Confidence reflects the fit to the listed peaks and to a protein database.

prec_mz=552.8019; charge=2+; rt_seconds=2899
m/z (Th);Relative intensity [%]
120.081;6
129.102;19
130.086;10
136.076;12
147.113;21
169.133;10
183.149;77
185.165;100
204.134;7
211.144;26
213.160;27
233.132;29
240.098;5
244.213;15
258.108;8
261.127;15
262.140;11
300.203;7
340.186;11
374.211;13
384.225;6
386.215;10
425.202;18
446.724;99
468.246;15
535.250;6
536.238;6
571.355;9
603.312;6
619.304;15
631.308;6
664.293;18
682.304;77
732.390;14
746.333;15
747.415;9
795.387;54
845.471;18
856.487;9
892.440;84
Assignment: LVPIEQYDK (confidence 99%)
PTMs: none
Elemental formula: C51H81N11O16
Calculated mass: 1103.5863 Da
Explained intensity: 79%
Bonds covered: 6 of 8
Protein match: Uncharacterized protein (EHI_040340, C4M2G3)
Protein positions: 177-185
Observed mass: 1103.589 Da
Residues whose order the peaks leave open: L1-V2, E5-Q6
Assignments: y1-H2O at 129.102, y1-NH3 at 130.086, Y immonium at 136.076, y1 at 147.113, int PI-CO at 183.149, a2 at 185.165, int PI at 211.144, b2 at 213.160, int EQ-H2O at 240.098, int EQ at 258.108, y2 at 262.140, int PIE at 340.186, y3 at 425.202, y7^2 at 446.724, int PIEQ at 468.246, y4-H2O at 535.250, y4-NH3 at 536.238, int PIEQY at 631.308, y5-H2O at 664.293, y5 at 682.304, int PIEQYD at 746.333, y6 at 795.387, y7 at 892.440

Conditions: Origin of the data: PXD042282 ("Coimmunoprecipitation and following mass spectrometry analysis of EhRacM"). In terms of species, the sample is from Entamoeba histolytica HM-1:IMSS. The proteins were cleaved with trypsin. Instrument | Orbitrap Fusion Lumos.